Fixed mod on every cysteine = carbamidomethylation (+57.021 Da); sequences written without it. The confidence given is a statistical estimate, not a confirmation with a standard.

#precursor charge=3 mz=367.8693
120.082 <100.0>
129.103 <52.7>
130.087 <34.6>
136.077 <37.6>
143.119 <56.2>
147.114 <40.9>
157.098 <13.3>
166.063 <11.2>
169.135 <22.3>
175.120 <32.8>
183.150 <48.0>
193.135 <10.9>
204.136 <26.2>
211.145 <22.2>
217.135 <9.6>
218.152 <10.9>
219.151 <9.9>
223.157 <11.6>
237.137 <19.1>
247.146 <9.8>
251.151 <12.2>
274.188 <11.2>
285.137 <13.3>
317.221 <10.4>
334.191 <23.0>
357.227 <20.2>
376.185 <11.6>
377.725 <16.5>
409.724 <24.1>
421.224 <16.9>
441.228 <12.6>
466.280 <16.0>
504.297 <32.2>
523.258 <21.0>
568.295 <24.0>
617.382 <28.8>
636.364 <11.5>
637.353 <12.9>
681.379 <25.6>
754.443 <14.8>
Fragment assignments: y1 +R = 175.120, y2 +V = 274.188, y4 +FM[Oxidation] = 568.295, y6^2+ +HL = 409.724, b4 = 421.224, b6 +LF = 681.379, y3-CH4SO = 357.227, y4-CH4SO = 504.297, y5-CH4SO = 617.382, y6-CH4SO = 754.443, y6-CH4SO^2+ = 377.725, a2 = 157.098, int PVH = 334.191, immonium F = 120.082
Best hit: SPVHLFM[Oxidation]VR 0.99
Molecular formula: C50H80N14O12S; Precursor error: +5.4 ppm; Intensity explained: 41%; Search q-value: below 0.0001; Order not shown by the fragments: S1-V3

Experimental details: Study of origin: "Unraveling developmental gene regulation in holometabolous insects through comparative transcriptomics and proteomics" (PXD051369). This one is from Bombyx mori. Sample conditions: material: whole animal; time: egg, freshly laid (white); stage: egg. Proteins were cut into peptides with trypsin. These are HCD spectra acquired on Orbitrap Exploris 480.